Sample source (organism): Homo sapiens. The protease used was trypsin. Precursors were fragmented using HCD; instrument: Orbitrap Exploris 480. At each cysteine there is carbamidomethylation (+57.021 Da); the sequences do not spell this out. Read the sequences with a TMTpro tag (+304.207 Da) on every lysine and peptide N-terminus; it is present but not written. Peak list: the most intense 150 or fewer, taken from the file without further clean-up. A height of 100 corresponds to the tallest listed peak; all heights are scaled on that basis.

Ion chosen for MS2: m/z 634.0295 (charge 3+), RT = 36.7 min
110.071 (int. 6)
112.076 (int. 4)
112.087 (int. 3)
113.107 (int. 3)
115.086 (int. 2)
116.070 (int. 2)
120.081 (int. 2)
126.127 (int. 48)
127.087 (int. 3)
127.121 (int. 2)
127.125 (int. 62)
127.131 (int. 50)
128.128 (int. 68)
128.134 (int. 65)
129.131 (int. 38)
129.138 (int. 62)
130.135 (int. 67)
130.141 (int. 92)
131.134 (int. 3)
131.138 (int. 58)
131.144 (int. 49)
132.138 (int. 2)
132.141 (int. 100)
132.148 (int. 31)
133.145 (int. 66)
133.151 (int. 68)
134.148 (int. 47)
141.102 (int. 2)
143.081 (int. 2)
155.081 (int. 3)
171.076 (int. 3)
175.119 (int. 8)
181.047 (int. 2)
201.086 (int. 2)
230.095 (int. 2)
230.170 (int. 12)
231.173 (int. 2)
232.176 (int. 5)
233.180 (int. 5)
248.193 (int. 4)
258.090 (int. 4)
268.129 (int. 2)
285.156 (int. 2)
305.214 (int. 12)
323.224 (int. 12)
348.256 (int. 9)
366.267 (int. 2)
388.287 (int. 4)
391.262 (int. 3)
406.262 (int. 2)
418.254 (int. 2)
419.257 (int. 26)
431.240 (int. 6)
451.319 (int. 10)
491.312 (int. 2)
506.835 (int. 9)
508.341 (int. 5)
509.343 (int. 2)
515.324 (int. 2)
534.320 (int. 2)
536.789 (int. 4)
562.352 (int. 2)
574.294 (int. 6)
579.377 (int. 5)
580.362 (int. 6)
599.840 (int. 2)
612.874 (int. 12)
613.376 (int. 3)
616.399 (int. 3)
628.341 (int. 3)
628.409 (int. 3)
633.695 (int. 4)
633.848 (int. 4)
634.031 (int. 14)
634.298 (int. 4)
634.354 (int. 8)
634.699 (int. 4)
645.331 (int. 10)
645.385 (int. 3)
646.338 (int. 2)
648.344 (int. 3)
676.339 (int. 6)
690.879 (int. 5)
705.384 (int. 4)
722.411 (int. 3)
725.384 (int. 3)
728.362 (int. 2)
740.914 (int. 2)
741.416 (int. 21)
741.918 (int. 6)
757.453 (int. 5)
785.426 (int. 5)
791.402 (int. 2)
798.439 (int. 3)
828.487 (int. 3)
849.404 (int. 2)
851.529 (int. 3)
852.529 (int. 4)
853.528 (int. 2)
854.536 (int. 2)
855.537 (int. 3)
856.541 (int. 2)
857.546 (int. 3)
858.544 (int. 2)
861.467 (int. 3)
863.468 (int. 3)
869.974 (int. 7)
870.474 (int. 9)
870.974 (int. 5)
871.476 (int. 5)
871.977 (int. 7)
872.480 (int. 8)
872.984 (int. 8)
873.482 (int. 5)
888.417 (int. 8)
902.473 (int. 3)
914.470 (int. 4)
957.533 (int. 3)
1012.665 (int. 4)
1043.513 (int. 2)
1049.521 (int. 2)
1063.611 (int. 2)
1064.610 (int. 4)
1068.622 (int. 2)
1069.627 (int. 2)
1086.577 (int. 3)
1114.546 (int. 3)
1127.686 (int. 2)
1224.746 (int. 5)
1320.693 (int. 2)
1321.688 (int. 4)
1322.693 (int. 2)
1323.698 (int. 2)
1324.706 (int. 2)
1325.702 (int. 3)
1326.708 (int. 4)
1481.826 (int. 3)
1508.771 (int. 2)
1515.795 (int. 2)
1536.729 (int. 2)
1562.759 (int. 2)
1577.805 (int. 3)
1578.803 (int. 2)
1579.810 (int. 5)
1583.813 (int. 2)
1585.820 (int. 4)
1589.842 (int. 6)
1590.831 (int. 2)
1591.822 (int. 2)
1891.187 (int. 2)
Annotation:
126.13 reporter ion
127.12 reporter ion
127.13 reporter ion
127.13 reporter ion
128.13 reporter ion
128.13 reporter ion
129.13 reporter ion
129.14 reporter ion
130.14 reporter ion
130.14 reporter ion
131.13 reporter ion
131.14 reporter ion
131.14 reporter ion
132.14 reporter ion
132.14 reporter ion
132.15 reporter ion
133.15 reporter ion
133.15 reporter ion
134.15 reporter ion
305.21 whole tag
391.26 a_1
419.26 b_1
451.32 y_1
506.84 y_3++
562.35 y_2-H2O
580.36 y_2
612.87 y_5++
613.38 y_5++ isotope
634.03 precursor+++
645.39 internal PN[+0.9840]K
648.34 a_3
676.34 b_3
725.38 b_7++
741.42 y_7++
741.92 y_7++ isotope
888.42 b_5
902.47 internal PCPN[+0.9840]K
1012.67 y_3
1127.69 y_4
1224.75 y_5
1481.83 y_7
Candidate: NPCPN[+0.9840]KEK - 0.99
Mods: deamidation on N5 | Elemental formula: C64[13C]21H141N15[15N]6O24S | Explained intensity: 75% | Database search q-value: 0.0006 | Source protein: Integrin beta-2 (ITGB2, P05107) | Residues the ladder does not order: P2-C3